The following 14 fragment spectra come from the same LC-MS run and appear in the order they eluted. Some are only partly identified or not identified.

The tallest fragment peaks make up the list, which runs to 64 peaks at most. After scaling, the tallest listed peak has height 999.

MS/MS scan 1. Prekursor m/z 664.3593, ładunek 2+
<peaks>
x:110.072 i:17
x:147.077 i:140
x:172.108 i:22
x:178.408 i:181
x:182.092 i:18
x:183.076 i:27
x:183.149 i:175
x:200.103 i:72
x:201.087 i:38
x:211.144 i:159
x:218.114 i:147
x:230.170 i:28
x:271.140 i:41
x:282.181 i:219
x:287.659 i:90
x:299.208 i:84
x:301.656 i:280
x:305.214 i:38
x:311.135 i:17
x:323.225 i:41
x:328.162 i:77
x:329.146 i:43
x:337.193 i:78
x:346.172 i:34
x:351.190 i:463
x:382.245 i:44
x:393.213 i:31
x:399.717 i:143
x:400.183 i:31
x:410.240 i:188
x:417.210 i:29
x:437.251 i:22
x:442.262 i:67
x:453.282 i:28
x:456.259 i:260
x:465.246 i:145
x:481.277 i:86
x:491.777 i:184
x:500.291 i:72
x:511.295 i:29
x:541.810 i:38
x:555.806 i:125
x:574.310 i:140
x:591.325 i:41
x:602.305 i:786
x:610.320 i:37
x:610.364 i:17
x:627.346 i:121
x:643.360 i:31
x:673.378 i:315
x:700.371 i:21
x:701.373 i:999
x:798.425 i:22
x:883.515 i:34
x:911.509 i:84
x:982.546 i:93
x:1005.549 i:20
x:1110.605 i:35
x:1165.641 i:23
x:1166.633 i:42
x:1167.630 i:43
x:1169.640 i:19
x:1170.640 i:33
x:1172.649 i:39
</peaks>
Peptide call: [TMTpro]-C[Carbamidomethyl]HVPLAQAQ [0.99]
Calculated mass: 1326.7039 Da
Intensity explained: 73%
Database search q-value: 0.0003
Protein match: Protein FAM136A (FAM136A, Q96C01)
Taxon: Homo sapiens
Neutral mass: 1326.704 Da
Specificity: one end was not made by the enzyme
Stretches of unproven order: none
Assignments: immonium H 110.072, y1 147.077, int. PL-CO 183.149, y2-H2O 200.103, y2-NH3 201.087, int. PL 211.144, y2 218.114, int. AQA 271.140, int. PLA 282.181, tag ion 305.214, y3-H2O 328.162, y3-NH3 329.146, y3 346.172, b4^2+ 399.717, y4-NH3 400.183, int. PLAQ 410.240, y4 417.210, a1 437.251, b5^2+ 456.259, b1 465.246, int. PLAQA 481.277, b6^2+ 491.777, b7^2+ 555.806, a2 574.310, b8^2+ 591.325, b2 602.305, y6-NH3 610.320, y6 627.346, a3 673.378, b3 701.373, b4 798.425, a5 883.515, b5 911.509, b6 982.546, b7 1110.605

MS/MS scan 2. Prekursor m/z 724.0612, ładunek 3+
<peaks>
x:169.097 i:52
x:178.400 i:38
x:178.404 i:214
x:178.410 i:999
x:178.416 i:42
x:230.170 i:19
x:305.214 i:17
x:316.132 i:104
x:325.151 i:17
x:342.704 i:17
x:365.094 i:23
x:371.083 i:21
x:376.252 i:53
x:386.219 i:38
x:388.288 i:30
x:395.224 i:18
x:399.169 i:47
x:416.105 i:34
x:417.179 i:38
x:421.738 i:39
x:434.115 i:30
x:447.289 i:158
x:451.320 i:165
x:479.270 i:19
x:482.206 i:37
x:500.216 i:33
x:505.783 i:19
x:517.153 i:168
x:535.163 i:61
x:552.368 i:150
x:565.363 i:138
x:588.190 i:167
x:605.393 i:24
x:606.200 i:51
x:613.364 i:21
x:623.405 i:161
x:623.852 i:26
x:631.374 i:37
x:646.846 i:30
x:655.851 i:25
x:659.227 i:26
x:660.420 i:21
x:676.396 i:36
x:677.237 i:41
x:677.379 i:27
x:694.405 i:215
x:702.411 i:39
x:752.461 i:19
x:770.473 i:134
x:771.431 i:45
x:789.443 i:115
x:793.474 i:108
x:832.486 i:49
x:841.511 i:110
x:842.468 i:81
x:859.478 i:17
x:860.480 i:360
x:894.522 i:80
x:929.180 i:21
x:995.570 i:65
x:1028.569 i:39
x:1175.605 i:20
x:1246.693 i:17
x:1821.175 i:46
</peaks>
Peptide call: [TMTpro]-AAPSASAPAM[Oxidation]TTVENK[TMTpro] [0.99]
Calculated mass: 2169.1597 Da
Intensity explained: 41%
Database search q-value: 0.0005
Protein match: Cytospin-A (SPECC1L, Q69YQ0)
Taxon: Homo sapiens
Neutral mass: 2169.162 Da
Specificity: one end was not made by the enzyme
Stretches of unproven order: P3-S4, P8-A9
Assignments: tag ion 305.214, int. PAM[Oxidation] 316.132, b1 376.252, int. PAM[Oxidation]T 417.179, b2 447.289, y1 451.320, y2 565.363, b4-H2O 613.364, y9-CH4SO^2+ 623.852, b4 631.374, y9-H2O^2+ 646.846, y9^2+ 655.851, y3-H2O 676.396, y3-NH3 677.379, y3 694.405, b5 702.411, b6-H2O 771.431, b6 789.443, y4 793.474, a7 832.486, b7-H2O 842.468, b7 860.480, y5 894.522, y6 995.570, b9 1028.569, b10 1175.605, y9-CH4SO 1246.693

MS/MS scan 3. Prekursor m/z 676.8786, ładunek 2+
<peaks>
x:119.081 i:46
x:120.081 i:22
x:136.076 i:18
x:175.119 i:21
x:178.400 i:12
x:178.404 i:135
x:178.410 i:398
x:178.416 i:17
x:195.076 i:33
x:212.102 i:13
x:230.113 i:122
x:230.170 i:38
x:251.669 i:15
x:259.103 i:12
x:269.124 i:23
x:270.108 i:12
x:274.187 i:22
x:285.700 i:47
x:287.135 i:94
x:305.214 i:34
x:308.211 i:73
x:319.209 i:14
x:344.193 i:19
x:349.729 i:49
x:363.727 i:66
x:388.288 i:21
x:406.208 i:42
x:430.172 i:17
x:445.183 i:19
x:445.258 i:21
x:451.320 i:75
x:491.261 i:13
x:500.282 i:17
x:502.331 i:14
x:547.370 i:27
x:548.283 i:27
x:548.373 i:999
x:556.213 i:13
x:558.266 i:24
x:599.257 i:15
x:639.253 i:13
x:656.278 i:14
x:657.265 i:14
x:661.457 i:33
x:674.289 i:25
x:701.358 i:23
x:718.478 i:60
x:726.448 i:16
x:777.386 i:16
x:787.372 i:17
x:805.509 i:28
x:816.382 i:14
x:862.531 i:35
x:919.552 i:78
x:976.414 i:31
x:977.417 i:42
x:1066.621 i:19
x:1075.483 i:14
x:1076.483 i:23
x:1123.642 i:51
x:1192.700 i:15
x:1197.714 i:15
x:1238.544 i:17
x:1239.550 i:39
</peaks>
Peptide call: TQGFGGSGIPK[TMTpro] [0.99]
Calculated mass: 1351.7421 Da
Intensity explained: 52%
Protein match: Kunitz-type protease inhibitor 1 (SPINT1, O43278)
Taxon: Homo sapiens
Neutral mass: 1351.743 Da
Stretches of unproven order: T1-Q2
Assignments: immonium F 120.081, b2-H2O 212.102, b2 230.113, int. GGSG 259.103, b3-H2O 269.124, b3-NH3 270.108, b3 287.135, tag ion 305.214, y1 451.320, y2 548.373, y3 661.457, b8-H2O 674.289, y4 718.478, b9-H2O 787.372, y5 805.509, y6 862.531, y7 919.552, y8 1066.621, y9 1123.642

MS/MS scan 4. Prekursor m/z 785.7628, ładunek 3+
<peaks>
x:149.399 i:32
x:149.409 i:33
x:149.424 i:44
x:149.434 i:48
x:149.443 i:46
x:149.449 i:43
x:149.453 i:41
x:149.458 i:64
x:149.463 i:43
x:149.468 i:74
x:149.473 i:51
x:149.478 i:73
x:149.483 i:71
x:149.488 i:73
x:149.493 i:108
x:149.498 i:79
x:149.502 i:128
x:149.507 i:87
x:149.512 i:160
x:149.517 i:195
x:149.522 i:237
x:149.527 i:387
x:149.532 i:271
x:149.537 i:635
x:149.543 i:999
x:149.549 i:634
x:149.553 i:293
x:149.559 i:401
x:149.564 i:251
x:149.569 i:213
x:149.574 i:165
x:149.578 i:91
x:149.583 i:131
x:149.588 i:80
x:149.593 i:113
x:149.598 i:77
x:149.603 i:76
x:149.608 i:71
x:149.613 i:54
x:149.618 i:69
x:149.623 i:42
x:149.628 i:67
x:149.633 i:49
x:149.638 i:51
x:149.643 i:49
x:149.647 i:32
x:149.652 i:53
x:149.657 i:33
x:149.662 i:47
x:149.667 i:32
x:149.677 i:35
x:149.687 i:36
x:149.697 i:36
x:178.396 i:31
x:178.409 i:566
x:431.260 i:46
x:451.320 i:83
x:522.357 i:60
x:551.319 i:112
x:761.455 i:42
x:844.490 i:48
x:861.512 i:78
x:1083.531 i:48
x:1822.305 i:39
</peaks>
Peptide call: [TMTpro]-M[Oxidation]VPITISTSEDPNQAK[TMTpro] [0.65]
Neutral mass: 2354.267 Da
Assignments: y5^2+ 431.260, y1 451.320, y2 522.357, b2 551.319, b4 761.455, b5-H2O 844.490, y5 861.512

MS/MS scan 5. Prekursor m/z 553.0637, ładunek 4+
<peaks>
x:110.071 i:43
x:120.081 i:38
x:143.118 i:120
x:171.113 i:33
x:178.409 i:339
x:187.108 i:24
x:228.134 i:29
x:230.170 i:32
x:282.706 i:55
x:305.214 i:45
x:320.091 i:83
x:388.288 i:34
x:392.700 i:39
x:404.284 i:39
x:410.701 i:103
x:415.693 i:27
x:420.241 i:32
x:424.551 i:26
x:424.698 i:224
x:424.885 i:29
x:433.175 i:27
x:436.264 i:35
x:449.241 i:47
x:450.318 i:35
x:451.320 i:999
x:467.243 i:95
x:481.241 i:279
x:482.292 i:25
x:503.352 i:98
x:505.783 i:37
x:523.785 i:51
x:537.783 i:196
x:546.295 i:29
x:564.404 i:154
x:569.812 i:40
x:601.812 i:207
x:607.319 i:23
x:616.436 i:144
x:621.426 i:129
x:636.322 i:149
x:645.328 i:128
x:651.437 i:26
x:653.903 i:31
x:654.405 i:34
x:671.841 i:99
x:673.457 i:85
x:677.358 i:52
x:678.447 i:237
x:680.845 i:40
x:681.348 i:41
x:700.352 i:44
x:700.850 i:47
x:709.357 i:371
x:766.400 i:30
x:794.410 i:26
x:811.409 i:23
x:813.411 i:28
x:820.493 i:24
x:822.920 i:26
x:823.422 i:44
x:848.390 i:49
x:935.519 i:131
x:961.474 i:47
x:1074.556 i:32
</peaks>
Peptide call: [TMTpro]-DGM[Oxidation]SHLIQSAGLGGLK[TMTpro] picked at isotope +1 [0.99]
Calculated mass: 2207.2229 Da
Intensity explained: 67%
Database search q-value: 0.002
Protein match: Solute carrier family 12 member 7 (SLC12A7, Q9Y666)
Taxon: Homo sapiens
Neutral mass: 2208.226 Da (M+1 peak)
Stretches of unproven order: G2-H5
Assignments: immonium H 110.071, int. GL-CO 143.118, int. GL 171.113, int. GLG 228.134, y2^2+ 282.706, tag ion 305.214, b5-H2O^2+ 415.693, b1 420.241, b5^2+ 424.698, y1 451.320, b6^2+ 481.241, b7^2+ 537.783, y2 564.404, b8^2+ 601.812, y3 621.426, b9-H2O^2+ 636.322, b9^2+ 645.328, b10-H2O^2+ 671.841, y4 678.447, b10^2+ 680.845, b10^2+ iso1 681.348, b11-H2O^2+ 700.352, b11-NH3^2+ 700.850, b11^2+ 709.357, b13^2+ 794.410, b14^2+ 822.920, b14^2+ iso1 823.422, b5 848.390, b6 961.474, b7 1074.556

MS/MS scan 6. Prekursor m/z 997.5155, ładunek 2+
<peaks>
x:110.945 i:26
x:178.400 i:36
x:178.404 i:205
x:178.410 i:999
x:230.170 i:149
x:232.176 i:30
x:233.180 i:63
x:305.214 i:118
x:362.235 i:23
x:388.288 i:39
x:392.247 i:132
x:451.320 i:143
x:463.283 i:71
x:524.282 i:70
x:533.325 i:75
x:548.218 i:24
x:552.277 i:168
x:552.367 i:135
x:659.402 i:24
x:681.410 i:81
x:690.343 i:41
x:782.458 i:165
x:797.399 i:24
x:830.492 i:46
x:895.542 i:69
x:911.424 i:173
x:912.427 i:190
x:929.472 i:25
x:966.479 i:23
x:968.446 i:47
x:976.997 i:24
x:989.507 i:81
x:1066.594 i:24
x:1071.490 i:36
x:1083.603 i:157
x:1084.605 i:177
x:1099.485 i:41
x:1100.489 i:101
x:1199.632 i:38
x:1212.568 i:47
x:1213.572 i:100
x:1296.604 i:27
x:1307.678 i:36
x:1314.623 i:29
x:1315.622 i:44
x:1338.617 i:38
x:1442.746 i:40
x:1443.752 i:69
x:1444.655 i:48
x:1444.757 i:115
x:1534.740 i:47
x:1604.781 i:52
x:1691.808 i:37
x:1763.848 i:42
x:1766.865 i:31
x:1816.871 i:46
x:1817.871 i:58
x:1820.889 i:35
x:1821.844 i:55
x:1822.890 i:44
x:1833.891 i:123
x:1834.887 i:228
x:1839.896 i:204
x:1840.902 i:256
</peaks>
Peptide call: [TMTpro]-SC[Carbamidomethyl]PFDGMITETK[TMTpro] [0.99]
Calculated mass: 1993.0146 Da
Intensity explained: 37%
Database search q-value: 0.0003
Protein match: T-complex protein 1 subunit theta (CCT8, P50990)
Taxon: Homo sapiens
Neutral mass: 1993.016 Da
Specificity: one end was not made by the enzyme
Stretches of unproven order: P3-D5
Assignments: tag ion 305.214, b1 392.247, y1 451.320, a2 524.282, int. PFDGM 548.218, b2 552.277, y2 552.367, y3 681.410, y4 782.458, y5 895.542, b5 911.424, b5 iso1 912.427, b6 968.446, a7 1071.490, y7 1083.603, y7 iso1 1084.605, b7 1099.485, b8 1212.568, y10 1442.746, y10 iso1 1443.752, y10 iso2 1444.757

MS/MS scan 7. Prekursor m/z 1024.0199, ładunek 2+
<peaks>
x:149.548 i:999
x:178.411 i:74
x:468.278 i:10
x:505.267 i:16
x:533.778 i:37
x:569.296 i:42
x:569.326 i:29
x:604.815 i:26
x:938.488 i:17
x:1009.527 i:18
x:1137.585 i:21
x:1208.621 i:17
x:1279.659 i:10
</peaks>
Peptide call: [TMTpro]-YTPSGQAGAAASESLFVS [0.90]
Calculated mass: 2046.0230 Da
Intensity explained: 9%
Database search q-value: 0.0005
Protein match: Fructose-bisphosphate aldolase A (ALDOA, P04075)
Taxon: Homo sapiens
Neutral mass: 2046.025 Da
Specificity: one end was not made by the enzyme
Stretches of unproven order: P3-Q6, G8-A9, S12-S18
Assignments: b1 468.278, b2 569.326, b6 938.488, b7 1009.527, b9 1137.585, b10 1208.621, b11 1279.659

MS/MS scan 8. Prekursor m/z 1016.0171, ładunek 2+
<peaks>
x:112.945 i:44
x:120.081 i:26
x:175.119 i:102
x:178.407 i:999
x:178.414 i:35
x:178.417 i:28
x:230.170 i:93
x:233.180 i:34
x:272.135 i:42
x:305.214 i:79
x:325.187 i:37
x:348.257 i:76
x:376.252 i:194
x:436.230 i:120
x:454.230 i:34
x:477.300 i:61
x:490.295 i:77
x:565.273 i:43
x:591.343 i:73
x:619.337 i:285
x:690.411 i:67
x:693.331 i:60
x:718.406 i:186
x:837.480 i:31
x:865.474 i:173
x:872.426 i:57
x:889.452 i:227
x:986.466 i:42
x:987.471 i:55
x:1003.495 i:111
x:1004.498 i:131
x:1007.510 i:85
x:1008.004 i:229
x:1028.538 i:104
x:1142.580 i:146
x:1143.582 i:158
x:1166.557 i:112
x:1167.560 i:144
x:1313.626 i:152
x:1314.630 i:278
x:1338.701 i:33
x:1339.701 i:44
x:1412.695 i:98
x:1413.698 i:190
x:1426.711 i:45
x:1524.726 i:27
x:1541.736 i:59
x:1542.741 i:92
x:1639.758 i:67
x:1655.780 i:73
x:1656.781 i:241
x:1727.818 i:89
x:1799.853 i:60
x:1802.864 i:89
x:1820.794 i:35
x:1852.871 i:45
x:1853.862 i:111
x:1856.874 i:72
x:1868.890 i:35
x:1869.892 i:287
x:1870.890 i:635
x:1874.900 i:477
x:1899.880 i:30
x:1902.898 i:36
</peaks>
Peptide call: [TMTpro]-ANEVFYNPVQEFNR [0.99]
Calculated mass: 2030.0182 Da
Intensity explained: 45%
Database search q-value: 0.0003
Protein match: tRNA (guanine(26)-N(2))-dimethyltransferase (TRMT1, Q9NXH9)
Taxon: Homo sapiens
Neutral mass: 2030.020 Da
Specificity: one end was not made by the enzyme
Stretches of unproven order: P8-V9, F12-N13
Assignments: immonium F 120.081, y1 175.119, y2-NH3 272.135, tag ion 305.214, int. PVQ 325.187, a1 348.257, b1 376.252, y3 436.230, int. PVQE 454.230, b2 490.295, y4 565.273, a3 591.343, b3 619.337, a4 690.411, y5 693.331, b4 718.406, a5 837.480, b5 865.474, y7-NH3 872.426, y7 889.452, y8-NH3 986.466, y8 1003.495, y8 iso1 1004.498, p-NH3^2+ 1007.510, b6 1028.538, b7 1142.580, b7 iso1 1143.582, y9 1166.557, y9 iso1 1167.560, y10 1313.626, b9 1338.701, b9 iso1 1339.701, y11 1412.695, y12 1541.736, y12 iso1 1542.741, y13 1655.780

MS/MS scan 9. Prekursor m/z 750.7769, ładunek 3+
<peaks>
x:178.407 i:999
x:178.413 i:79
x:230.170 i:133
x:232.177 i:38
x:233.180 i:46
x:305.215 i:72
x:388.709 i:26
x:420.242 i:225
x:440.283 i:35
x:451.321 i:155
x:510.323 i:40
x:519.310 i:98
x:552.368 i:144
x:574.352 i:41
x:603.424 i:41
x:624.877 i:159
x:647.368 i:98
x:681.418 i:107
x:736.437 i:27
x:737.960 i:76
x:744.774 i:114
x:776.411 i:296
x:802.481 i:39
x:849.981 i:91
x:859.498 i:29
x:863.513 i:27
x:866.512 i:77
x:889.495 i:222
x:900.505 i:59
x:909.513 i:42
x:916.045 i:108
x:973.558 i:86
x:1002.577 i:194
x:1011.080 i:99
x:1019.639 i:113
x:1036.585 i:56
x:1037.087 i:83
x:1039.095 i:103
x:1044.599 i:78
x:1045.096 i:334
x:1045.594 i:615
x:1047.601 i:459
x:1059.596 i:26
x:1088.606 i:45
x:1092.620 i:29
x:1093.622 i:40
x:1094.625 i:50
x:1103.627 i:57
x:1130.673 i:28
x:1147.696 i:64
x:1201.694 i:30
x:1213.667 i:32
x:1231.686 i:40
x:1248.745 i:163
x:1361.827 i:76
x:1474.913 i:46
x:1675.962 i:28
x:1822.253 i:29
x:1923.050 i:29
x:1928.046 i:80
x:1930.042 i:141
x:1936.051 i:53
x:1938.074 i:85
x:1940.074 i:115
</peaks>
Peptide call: unknown
Neutral mass: 2249.309 Da

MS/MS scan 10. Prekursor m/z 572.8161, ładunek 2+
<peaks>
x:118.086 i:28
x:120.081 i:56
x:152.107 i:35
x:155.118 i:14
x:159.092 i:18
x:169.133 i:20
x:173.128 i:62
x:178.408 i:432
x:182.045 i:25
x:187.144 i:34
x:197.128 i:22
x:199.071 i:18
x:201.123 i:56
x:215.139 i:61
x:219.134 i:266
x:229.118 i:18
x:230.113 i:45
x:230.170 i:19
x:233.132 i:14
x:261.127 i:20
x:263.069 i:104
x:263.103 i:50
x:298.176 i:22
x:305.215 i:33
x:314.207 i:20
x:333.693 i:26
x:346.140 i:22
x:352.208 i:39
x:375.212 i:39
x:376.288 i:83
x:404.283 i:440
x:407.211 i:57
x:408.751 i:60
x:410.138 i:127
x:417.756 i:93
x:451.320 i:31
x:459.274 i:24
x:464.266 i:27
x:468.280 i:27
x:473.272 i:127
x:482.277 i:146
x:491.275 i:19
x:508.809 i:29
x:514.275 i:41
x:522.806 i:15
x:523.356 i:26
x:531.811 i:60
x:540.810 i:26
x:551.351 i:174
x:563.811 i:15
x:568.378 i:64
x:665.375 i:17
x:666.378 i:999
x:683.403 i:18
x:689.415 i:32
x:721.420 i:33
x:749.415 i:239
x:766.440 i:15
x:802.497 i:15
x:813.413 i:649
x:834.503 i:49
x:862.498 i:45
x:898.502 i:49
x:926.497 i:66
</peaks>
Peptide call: [TMTpro]-VFDM[Oxidation]LTV [0.99]
Calculated mass: 1143.6170 Da
Intensity explained: 66%
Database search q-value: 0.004
Protein match: Serine/threonine-protein phosphatase 6 catalytic subunit (PPP6C, O00743)
Taxon: Homo sapiens
Neutral mass: 1143.618 Da
Specificity: one end was not made by the enzyme
Stretches of unproven order: none
Assignments: y1 118.086, immonium F 120.081, int. LT-CO 187.144, int. LT-H2O 197.128, y2-H2O 201.123, int. LT 215.139, y2 219.134, int. M[Oxidation]L-CO 233.132, int. M[Oxidation]L 261.127, int. DM[Oxidation] 263.069, int. FD 263.103, tag ion 305.215, y3-H2O 314.207, a1 376.288, b1 404.283, int. FDM[Oxidation] 410.138, a2 523.356, b2 551.351, p-H2O^2+ 563.811, b3 666.378, b4-CH4SO 749.415, b4 813.413, b5-CH4SO 862.498, a5 898.502, b5 926.497

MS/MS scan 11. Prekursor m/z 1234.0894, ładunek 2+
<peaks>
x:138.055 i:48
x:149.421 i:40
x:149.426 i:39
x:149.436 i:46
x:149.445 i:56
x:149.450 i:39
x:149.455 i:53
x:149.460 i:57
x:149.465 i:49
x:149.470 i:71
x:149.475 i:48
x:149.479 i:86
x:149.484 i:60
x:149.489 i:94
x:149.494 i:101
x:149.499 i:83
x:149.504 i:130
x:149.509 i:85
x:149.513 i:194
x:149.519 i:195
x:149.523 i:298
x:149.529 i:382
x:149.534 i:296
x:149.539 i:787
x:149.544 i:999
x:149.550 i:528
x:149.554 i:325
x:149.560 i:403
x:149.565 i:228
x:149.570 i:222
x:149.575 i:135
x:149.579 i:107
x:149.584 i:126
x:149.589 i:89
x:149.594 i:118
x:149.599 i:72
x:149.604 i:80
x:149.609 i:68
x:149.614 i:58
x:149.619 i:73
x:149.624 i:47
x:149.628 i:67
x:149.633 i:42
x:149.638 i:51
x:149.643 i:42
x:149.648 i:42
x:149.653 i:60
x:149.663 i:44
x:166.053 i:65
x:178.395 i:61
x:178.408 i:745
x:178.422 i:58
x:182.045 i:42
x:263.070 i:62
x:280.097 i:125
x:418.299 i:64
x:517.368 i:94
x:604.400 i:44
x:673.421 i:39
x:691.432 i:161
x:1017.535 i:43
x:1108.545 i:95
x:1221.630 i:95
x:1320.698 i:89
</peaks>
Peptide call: [TMTpro]-LVSSPC[Carbamidomethyl]C[Carbamidomethyl]IVTSTYGWTANM[Oxidation] [0.85]
Calculated mass: 2466.1554 Da
Intensity explained: 10%
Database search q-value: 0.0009
Neutral mass: 2466.164 Da
Specificity: one end was not made by the enzyme
Stretches of unproven order: P5-C7, T10-A17
Assignments: y1 166.053, y2-NH3 263.070, y2 280.097, b1 418.299, b2 517.368, b3 604.400, b4-H2O 673.421, b4 691.432, b7 1108.545, b8 1221.630, b9 1320.698

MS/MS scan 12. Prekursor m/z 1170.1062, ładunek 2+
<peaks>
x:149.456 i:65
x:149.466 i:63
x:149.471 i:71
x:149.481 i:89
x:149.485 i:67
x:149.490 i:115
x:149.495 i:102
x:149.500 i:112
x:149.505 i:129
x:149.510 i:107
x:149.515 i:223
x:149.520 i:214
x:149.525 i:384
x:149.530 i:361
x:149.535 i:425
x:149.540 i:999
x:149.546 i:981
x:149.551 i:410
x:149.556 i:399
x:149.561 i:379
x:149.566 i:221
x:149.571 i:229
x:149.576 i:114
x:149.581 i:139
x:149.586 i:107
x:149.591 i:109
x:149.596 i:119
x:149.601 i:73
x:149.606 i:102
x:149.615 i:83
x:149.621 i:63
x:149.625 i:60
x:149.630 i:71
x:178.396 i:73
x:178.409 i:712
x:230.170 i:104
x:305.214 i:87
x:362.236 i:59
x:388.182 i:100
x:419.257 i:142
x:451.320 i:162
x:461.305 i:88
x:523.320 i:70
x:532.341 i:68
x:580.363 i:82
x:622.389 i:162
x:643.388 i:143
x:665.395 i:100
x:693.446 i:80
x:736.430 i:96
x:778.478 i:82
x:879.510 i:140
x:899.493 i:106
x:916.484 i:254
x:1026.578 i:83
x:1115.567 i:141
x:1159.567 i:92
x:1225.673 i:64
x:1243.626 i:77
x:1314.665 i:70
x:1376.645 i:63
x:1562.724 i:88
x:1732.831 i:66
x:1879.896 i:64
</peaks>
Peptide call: [TMTpro]-GVFGIWSEGADGTDINAVAR [0.75]
Neutral mass: 2338.198 Da
Assignments: tag ion 305.214, b1 362.236, b2 461.305, y6 643.388, b4 665.395, b5 778.478, y9 916.484, y12 1159.567

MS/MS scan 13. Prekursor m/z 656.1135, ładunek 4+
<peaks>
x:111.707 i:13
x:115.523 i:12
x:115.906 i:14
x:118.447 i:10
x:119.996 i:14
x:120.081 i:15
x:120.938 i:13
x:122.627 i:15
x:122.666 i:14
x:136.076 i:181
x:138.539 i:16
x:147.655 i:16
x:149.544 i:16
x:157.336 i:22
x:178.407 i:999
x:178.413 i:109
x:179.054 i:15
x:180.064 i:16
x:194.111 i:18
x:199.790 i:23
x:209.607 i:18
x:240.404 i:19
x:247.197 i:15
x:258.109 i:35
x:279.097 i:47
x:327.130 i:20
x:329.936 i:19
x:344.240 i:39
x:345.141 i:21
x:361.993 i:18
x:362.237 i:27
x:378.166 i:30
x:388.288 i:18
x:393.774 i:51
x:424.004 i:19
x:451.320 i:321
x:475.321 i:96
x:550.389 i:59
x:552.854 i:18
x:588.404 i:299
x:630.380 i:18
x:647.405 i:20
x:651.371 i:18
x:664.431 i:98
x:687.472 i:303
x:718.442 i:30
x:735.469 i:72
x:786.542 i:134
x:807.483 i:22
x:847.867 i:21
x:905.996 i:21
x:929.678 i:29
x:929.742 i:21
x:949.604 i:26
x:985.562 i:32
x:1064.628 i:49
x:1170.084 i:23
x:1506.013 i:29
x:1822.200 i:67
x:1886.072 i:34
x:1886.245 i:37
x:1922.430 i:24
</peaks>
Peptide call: [TMTpro]-GIIVVYDVTDQESYANVK[TMTpro] [0.99]
Calculated mass: 2620.4245 Da
Intensity explained: 49%
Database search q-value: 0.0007
Protein match: Ras-related protein Rab-1B (RAB1B, Q9H0U4)
Taxon: Homo sapiens
Neutral mass: 2620.425 Da
Specificity: one end was not made by the enzyme
Stretches of unproven order: V8-E12, S13-Y14
Assignments: immonium Y 136.076, int. QE 258.109, int. YD 279.097, int. TDQ-H2O 327.130, int. TDQ 345.141, b1 362.237, int. VYD 378.166, y1 451.320, b2 475.321, y2 550.389, b3 588.404, y3-NH3 647.405, y3 664.431, b4 687.472, y4-NH3 718.442, y4 735.469, b5 786.542, b6 949.604, y6 985.562, b7 1064.628

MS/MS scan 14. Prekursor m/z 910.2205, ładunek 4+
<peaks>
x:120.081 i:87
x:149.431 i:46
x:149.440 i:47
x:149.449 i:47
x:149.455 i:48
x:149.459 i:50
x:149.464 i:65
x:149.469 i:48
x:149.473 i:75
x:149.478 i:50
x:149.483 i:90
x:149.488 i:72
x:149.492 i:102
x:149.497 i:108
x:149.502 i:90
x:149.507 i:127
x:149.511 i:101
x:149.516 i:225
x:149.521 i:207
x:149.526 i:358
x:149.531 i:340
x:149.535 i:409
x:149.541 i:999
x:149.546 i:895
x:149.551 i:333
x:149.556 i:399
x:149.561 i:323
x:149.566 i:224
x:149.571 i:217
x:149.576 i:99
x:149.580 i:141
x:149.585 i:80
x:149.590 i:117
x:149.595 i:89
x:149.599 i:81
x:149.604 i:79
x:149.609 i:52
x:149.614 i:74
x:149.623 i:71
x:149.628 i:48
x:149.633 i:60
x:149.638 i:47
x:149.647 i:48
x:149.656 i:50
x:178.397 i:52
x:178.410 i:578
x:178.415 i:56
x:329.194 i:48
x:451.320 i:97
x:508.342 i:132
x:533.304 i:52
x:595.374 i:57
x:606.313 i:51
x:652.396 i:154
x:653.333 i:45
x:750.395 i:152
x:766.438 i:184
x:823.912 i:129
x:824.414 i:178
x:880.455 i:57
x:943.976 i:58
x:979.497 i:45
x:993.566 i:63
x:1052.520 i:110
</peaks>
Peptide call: [TMTpro]-PVAHIDQFTADM[Oxidation]LGSAELAEEVNLNGSGK[TMTpro] [0.90]
Calculated mass: 3636.8591 Da
Intensity explained: 16%
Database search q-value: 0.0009
Protein match: T-complex protein 1 subunit delta (CCT4, P50991)
Taxon: Homo sapiens
Neutral mass: 3636.853 Da
Stretches of unproven order: P1-Q7, F8-D11, G14-E17, L18-V22, N23-L24
Assignments: immonium F 120.081, y1 451.320, y2 508.342, b7^2+ 533.304, y3 595.374, y4 652.396, b11^2+ 750.395, y5 766.438, b12^2+ 823.912, b12^2+ iso1 824.414, b13^2+ 880.455, b15-NH3^2+ 943.976, y7 993.566, b17^2+ 1052.520

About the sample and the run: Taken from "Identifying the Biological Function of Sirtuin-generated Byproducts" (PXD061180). The sample comes from Homo sapiens. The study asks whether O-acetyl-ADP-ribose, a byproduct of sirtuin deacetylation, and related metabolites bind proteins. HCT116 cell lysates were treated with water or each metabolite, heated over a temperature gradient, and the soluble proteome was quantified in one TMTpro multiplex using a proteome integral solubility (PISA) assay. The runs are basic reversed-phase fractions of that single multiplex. Recorded for this sample: strain: HCT116; material: cell lysate; extract: soluble fraction after 48-58 °C heat gradient; multiplexed treatments: water control, O-acetyl-ADP-ribose, ADP-ribose, nicotinamide, NAD, AMP (1 mM each). The proteins underwent trypsin digestion. Fragmentation was carried out by HCD, with Orbitrap Fusion Lumos as the instrument.